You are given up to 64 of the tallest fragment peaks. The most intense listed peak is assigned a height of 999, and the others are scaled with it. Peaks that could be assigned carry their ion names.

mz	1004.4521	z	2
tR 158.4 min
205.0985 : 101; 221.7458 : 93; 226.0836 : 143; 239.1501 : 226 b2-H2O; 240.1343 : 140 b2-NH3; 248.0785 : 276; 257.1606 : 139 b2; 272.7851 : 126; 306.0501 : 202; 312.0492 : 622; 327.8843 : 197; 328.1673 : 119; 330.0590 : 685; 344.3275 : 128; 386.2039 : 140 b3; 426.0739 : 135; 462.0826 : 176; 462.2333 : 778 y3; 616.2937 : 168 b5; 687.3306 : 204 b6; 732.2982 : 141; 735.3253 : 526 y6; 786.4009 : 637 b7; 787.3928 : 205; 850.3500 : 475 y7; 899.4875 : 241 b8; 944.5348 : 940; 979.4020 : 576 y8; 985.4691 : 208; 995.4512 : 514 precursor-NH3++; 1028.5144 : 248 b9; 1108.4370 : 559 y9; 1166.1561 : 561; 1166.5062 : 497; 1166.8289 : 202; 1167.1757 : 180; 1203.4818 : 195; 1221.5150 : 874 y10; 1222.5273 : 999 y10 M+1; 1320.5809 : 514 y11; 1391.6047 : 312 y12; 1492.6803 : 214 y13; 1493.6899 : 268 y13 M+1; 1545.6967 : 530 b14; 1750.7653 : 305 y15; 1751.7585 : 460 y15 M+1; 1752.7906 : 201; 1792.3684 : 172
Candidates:
1. KQEETAVLEEDSADWEK isolated at M+1 [probable, 90%]
Mods: none
Monoisotopic mass: 2005.9116 Da
Backbone bonds with an ion: 11 of 16
Source protein: Synapse-associated protein 1 (SYAP1, Q96A49)
Protein's organism: Homo sapiens
Precursor neutral mass: 2006.890 Da (M+1 peak)
Order taken from the database: K1-Q2, S12-D14, W15-K17

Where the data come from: The origin of the sample is Homo sapiens. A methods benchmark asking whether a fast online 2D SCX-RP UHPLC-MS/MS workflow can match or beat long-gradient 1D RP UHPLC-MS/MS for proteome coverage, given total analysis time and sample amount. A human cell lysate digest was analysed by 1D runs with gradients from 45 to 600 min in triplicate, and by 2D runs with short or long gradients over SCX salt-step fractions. Sample details: material: cell lysate tryptic digest; method: 1D RP UHPLC-MS/MS, 600 min gradient. Digestion enzyme: trypsin. MS2 fragmentation method: HCD.